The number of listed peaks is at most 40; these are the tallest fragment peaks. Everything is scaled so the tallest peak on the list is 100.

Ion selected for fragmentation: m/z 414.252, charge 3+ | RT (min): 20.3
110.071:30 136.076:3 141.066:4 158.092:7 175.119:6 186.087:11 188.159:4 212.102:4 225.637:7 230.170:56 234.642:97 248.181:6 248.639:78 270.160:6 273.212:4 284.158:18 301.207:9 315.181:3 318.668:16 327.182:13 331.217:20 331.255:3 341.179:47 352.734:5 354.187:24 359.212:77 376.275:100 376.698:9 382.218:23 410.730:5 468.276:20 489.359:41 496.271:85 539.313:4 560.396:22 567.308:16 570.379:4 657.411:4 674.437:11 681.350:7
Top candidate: (tmt)-EHANALK(tmt) (confident, 99%)
Modifications: a TMT 6/10/11-plex tag on the N-terminus and a TMT 6/10/11-plex tag on K7
Intensity explained: 73%
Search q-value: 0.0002
Source protein: Farnesyl pyrophosphate synthase (Fdps, Q920E5)
Observed mass: 1239.734 Da
Ions assigned: y1 +K(tmt) 376.275 | y2 +L 489.359 | y3 +A 560.396 | y4 +N 674.437 | b1 +(tmt)-E 359.212 | b2 +H 496.271 | b2^2+ 248.639 | b3 +A 567.308 | b3^2+ 284.158 | b4 +N 681.350 | b4^2+ 341.179 | b5^2+ +A 376.698 | y4-17 657.411 | a1 331.217 | a2 468.276 | a3 539.313 | internal AN-28 158.092 | internal AN 186.087 | Imm-H 110.071 | whole tag 230.170

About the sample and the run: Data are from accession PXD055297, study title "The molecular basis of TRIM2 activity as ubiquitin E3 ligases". Organisms in this study: Homo sapiens and Mus musculus. The protein sample was treated with trypsin for digestion. These are HCD spectra.